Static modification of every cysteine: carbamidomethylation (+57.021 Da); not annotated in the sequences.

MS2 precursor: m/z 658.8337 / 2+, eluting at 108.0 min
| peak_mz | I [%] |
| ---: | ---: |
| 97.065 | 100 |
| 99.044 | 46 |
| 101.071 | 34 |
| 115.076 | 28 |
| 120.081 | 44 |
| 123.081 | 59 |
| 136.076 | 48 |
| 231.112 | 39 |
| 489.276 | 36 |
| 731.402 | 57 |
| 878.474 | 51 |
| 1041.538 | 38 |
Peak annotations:
489.28  y4
731.40  y6 +LE
878.47  y7 +F
1041.54  y8 +Y
101.07  a1
120.08  immonium F
136.08  immonium Y
Candidate peptides:
  QFYFLEVNTR	0.90
Modifications: none
Elemental formula: C62H89N15O17
Calculated monoisotopic mass: 1315.6561 Da
Intensity explained: 53%
Cleavages seen: 4 of 9
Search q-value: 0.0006
Protein's organism: Chlamydomonas reinhardtii

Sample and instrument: Sample: Chlamydomonas reinhardtii. Proteolysis was carried out with trypsin. Analysis was carried out on Orbitrap Fusion.